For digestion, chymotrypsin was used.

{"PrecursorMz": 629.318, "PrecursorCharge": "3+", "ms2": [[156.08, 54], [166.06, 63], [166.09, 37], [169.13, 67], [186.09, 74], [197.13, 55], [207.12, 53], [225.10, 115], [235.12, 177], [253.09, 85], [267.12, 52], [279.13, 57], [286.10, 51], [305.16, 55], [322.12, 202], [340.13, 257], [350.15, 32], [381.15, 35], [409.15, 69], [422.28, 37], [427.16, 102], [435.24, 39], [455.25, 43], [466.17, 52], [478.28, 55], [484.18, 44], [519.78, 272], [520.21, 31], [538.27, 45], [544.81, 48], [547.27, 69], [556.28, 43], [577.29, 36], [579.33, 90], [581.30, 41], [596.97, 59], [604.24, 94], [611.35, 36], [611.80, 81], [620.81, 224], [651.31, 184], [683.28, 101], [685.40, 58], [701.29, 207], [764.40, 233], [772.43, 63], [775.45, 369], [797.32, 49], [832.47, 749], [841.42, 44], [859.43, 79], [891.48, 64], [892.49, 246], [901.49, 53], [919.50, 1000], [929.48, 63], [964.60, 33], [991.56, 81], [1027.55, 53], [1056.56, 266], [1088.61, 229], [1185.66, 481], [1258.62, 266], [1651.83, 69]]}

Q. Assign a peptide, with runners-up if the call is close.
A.
1) PHDSTYPPVKISERPY [high, 99%]

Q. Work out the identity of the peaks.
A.
279.13 y_2
435.24 y_3
651.31 y_5
764.40 y_6
892.49 y_7
991.56 y_8
1088.61 y_9
544.81 y_9²⁺
1185.66 y_10
1651.83 y_14
596.97 y_15³⁺
235.12 b_2
350.15 b_3
701.29 b_6
520.21 b_5-H2O
683.28 b_6-H2O
207.12 a_2
322.12 internal HDS-H2O
340.13 internal HDS
422.28 internal PPVK